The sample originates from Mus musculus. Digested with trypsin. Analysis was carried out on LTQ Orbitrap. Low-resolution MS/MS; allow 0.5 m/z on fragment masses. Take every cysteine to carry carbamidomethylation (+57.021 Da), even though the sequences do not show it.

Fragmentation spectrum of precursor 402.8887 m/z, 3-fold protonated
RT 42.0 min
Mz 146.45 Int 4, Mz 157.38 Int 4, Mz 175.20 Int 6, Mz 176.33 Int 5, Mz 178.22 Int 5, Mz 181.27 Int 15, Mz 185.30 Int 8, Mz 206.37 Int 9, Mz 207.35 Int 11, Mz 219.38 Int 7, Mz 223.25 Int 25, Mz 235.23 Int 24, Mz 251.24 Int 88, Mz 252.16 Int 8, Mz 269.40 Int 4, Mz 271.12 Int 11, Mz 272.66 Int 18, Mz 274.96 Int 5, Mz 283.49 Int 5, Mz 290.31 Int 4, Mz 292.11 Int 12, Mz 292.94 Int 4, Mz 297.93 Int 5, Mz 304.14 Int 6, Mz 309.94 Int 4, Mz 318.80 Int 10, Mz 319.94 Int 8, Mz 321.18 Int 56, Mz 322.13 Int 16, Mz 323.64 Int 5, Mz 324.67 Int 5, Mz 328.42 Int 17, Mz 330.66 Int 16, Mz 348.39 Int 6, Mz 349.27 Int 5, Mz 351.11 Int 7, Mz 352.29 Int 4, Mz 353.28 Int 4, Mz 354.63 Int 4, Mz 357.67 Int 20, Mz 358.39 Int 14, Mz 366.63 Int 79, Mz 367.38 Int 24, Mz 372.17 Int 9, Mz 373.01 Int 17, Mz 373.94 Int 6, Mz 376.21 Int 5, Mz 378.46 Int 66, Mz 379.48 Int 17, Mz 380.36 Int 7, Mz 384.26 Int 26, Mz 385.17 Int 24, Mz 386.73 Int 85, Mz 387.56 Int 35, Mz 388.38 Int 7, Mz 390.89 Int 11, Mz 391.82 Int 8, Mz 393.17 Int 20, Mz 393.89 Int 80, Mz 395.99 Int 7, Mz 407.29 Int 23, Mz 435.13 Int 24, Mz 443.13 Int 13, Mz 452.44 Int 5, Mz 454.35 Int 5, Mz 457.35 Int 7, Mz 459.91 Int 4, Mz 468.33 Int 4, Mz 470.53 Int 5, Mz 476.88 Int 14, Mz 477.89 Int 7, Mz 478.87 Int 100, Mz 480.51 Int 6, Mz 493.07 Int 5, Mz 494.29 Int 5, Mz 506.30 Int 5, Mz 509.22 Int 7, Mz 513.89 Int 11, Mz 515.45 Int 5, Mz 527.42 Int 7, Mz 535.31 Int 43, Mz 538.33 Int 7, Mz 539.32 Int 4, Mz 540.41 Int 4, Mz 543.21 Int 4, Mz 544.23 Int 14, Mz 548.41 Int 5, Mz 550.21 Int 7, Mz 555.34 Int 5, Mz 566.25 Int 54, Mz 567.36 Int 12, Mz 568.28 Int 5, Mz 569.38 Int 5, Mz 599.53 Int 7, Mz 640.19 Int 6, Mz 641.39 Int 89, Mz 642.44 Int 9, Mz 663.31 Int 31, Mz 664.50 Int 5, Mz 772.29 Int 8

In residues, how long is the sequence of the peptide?
It contains 10 residues.

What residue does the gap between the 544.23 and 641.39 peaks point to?
Between the peaks lies a gap of 97.16, matching proline (P), for which the residue mass is 97.05.

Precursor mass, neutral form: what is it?
The neutral mass is 1205.644 Da, from (m/z − 1.00728) × 3.

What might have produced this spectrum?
{"HLALMPHPER(+6)": "secure"}

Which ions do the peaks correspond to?
181.27  y1
407.29  y3
544.23  y4
272.66  y4(2+)
641.39  y5
321.18  y5(2+)
772.29  y6
386.73  y6(2+)
443.13  y7(2+)
478.87  y8(2+)
535.31  y9(2+)
251.24  b2
435.13  b4
566.25  b5
663.31  b6
513.89  b9(2+)
292.11  y2-H2O
567.36  b5+i
642.44  y5+i
664.50  b6+i